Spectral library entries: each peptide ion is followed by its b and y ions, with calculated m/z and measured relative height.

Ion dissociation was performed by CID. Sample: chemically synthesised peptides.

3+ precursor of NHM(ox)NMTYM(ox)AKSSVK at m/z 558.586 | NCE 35
    711.825 : 1000 <y(12)++>
    515.766 : 450 <y(9)++>
    548.340 : 425 <y(5)>
    780.354 : 375 <y(13)++>
    638.307 : 350 <y(11)++>
    764.323 : 275 <b(13)++>
    252.109 : 225 <b(2)>
    465.242 : 225 <y(8)++>
    528.191 : 225 <b(8)++>
    513.187 : 175 <b(4)>
    619.377 : 175 <y(6)>
    766.413 : 175 <y(7)>
    420.245 : 125 <y(4)>
    745.276 : 125 <b(6)>
    383.710 : 100 <y(7)++>
    644.228 : 100 <b(5)>
    714.789 : 100 <b(12)++>
    929.476 : 100 <y(8)>
    399.145 : 75 <b(3)>
    454.673 : 75 <b(7)++>
    671.273 : 75 <b(11)++>
    373.141 : 50 <b(6)++>
    581.286 : 50 <y(10)++>
    627.757 : 50 <b(10)++>
    908.339 : 50 <b(7)>
    1030.524 : 50 <y(9)>
    1126.411 : 50 <b(9)>
    274.674 : 25 <y(5)++>
    310.192 : 25 <y(6)++>
    1055.374 : 25 <b(8)>

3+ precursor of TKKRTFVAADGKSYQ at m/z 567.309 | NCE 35
    735.889 : 1000 <y(13)++>
    502.306 : 660 <b(9)++>
    466.787 : 640 <b(8)++>
    431.269 : 600 <b(7)++>
    777.425 : 550 <b(14)++>
    559.819 : 490 <b(10)++>
    768.352 : 390 <y(7)>
    839.389 : 360 <y(8)>
    697.315 : 330 <y(6)>
    582.288 : 250 <y(5)>
    381.735 : 170 <b(6)++>
    652.378 : 110 <b(12)++>
    695.894 : 90 <b(13)++>
    525.267 : 70 <y(4)>
    230.150 : 60 <b(2)>
    514.346 : 60 <b(4)>
    671.841 : 60 <y(12)++>
    932.568 : 60 <b(8)>
    588.330 : 50 <b(11)++>
    762.462 : 50 <b(6)>
    861.531 : 50 <b(7)>
    310.140 : 40 <y(2)>
    397.172 : 30 <y(3)>
    420.198 : 30 <y(8)++>
    938.458 : 30 <y(9)>
    615.394 : 20 <b(5)>

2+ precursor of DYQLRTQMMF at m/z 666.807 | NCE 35
    527.762 : 1000 <y(8)++>
    1054.517 : 590 <y(8)>
    657.273 : 560 <y(5)>
    279.098 : 380 <b(2)>
    926.459 : 160 <y(7)>
    518.748 : 120 <b(8)++>
    463.733 : 110 <y(7)++>
    520.240 : 80 <b(4)>
    389.198 : 50 <b(6)++>
    584.268 : 50 <b(9)++>
    407.156 : 40 <b(3)>
    556.226 : 30 <y(4)>
    609.294 : 30 <y(9)++>
    676.341 : 20 <b(5)>
    777.389 : 20 <b(6)>
    813.375 : 20 <y(6)>
    1036.488 : 20 <b(8)>
    428.167 : 10 <y(3)>

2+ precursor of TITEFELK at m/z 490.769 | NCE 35
    766.398 : 1000 <y(6)>
    215.139 : 250 <b(2)>
    665.350 : 50 <y(5)>
    260.197 : 30 <y(2)>
    383.703 : 30 <y(6)++>
    389.239 : 30 <y(3)>
    536.308 : 30 <y(4)>
    316.187 : 20 <b(3)>
    721.340 : 20 <b(6)>
    440.245 : 10 <y(7)++>
    445.229 : 10 <b(4)>
    834.424 : 10 <b(7)>

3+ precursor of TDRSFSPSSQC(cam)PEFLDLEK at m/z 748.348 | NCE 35
    990.514 : 1000 <y(8)>
    627.264 : 870 <b(11)++>
    495.761 : 450 <y(8)++>
    575.776 : 300 <y(9)++>
    775.364 : 260 <y(13)++>
    694.315 : 250 <b(6)>
    1150.545 : 220 <y(9)>
    547.249 : 190 <b(10)++>
    1253.521 : 140 <b(11)>
    1093.491 : 130 <b(10)>
    1048.965 : 110 <b(18)++>
    504.266 : 100 <y(4)>
    639.805 : 100 <y(10)++>
    870.388 : 100 <b(15)++>
    878.400 : 100 <b(8)>
    683.321 : 90 <y(11)++>
    813.846 : 90 <b(14)++>
    764.419 : 80 <y(6)>
    607.283 : 70 <b(5)>
    617.350 : 70 <y(5)>
    965.432 : 70 <b(9)>
    389.239 : 40 <y(3)>
    818.880 : 40 <y(14)++>
    927.902 : 40 <b(16)++>
    483.220 : 30 <b(9)++>
    675.791 : 30 <b(12)++>
    740.312 : 30 <b(13)++>
    893.461 : 30 <y(7)>
    1278.604 : 30 <y(10)>
    1350.574 : 30 <b(12)>
    276.155 : 20 <y(2)>
    373.183 : 20 <b(3)>
    396.188 : 20 <b(7)++>
    439.704 : 20 <b(8)++>
    726.837 : 20 <y(12)++>
    791.368 : 20 <b(7)>
    935.930 : 20 <y(16)++>
    984.444 : 20 <b(17)++>
    1013.981 : 20 <y(17)++>
    460.215 : 10 <b(4)>
    892.414 : 10 <y(15)++>

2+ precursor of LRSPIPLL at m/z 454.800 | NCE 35
    567.361 : 1000 <b(5)>
    342.239 : 890 <y(3)>
    389.253 : 650 <b(7)++>
    777.498 : 170 <b(7)>
    332.711 : 150 <b(6)++>
    132.102 : 20 <y(1)>
    639.408 : 20 <y(6)>
    245.186 : 10 <y(2)>
    270.192 : 10 <b(2)>
    664.414 : 10 <b(6)>

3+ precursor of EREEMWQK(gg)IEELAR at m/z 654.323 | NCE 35
    617.325 : 1000 <y(5)>
    730.409 : 720 <y(6)>
    616.280 : 700 <b(8)++>
    675.277 : 300 <b(5)>
    861.356 : 290 <b(6)>
    989.415 : 290 <b(7)>
    486.777 : 270 <y(7)++>
    972.547 : 270 <y(7)>
    488.283 : 260 <y(4)>
    672.822 : 150 <b(9)++>
    544.236 : 120 <b(4)>
    643.846 : 100 <y(9)++>
    359.240 : 90 <y(3)>
    550.807 : 90 <y(8)++>
    737.343 : 80 <b(10)++>
    893.925 : 80 <b(13)++>
    858.406 : 70 <b(12)++>
    246.156 : 60 <y(2)>
    709.366 : 60 <y(10)++>
    801.865 : 50 <b(11)++>
    431.182 : 40 <b(6)++>
    495.211 : 40 <b(7)++>
    838.409 : 30 <y(12)++>
    1100.606 : 30 <y(8)>
    286.151 : 20 <b(2)>
    415.194 : 20 <b(3)>
    365.708 : 10 <y(6)++>
    773.888 : 10 <y(11)++>
    1231.552 : 10 <b(8)>

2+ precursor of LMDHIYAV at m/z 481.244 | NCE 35
    844.402 : 1000 <b(7)>
    773.365 : 550 <b(6)>
    422.705 : 360 <b(7)++>
    189.123 : 200 <y(2)>
    717.357 : 180 <y(6)>
    610.302 : 130 <b(5)>
    352.187 : 70 <y(3)>
    424.702 : 60 <y(7)++>
    249.112 : 50 <b(4)++>
    245.132 : 40 <b(2)>
    387.186 : 40 <b(6)++>
    465.271 : 40 <y(4)>
    848.397 : 40 <y(7)>
    497.218 : 20 <b(4)>
    602.330 : 10 <y(5)>

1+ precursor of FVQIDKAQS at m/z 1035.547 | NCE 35
    930.504 : 1000 <b(8)>
    802.446 : 670 <b(7)>
    603.314 : 160 <b(5)>
    731.409 : 130 <b(6)>
    375.203 : 110 <b(3)>
    548.267 : 90 <y(5)>
    488.287 : 60 <b(4)>
    661.352 : 60 <y(6)>
    433.241 : 50 <y(4)>
    789.410 : 50 <y(7)>
    888.479 : 10 <y(8)>